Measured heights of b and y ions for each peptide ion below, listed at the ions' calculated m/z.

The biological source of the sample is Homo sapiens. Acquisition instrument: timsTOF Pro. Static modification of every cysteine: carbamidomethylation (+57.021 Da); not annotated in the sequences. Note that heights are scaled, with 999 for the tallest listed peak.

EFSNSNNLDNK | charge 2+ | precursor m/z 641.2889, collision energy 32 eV
376.183	715	y3
478.193	999	b4
489.267	646	y4
603.310	620	y5
1005.460	534	y9

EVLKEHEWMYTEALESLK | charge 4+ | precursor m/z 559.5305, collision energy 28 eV
347.229	583	y3
476.271	749	y4
526.264	903	b8^2
589.356	442	y5
591.784	999	b9^2
660.393	628	y6
673.316	519	b10^2
736.399	320	b6
789.435	551	y7
865.441	365	b7
883.409	359	y14^2
890.483	500	y8

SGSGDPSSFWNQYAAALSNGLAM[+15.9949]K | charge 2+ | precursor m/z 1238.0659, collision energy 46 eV
294.148	666	y2
365.185	587	y3
404.141	999	b5
478.269	380	y4
535.291	523	y5
588.226	484	b7
675.258	523	b8
736.366	452	y7
822.326	516	b9
849.450	428	y8
920.487	563	y9
991.524	341	y10
1008.406	412	b10
1062.561	309	y11
1225.625	428	y12

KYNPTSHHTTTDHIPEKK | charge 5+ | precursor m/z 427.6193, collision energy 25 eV
275.208	666	y2
292.166	457	b2
404.250	790	y3
406.208	400	b3
484.264	999	y8^2
501.303	533	y4
503.261	647	b4
534.788	619	y9^2
614.387	752	y5
828.400	409	b7
967.521	761	y8

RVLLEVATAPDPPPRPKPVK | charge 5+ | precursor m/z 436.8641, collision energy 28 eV
246.181	858	y2
256.177	640	b2
369.261	879	b3
482.345	652	b4
508.324	890	y9^2
611.388	500	b5
781.493	771	b7
821.536	119	y7
918.588	999	y8
1015.641	228	y9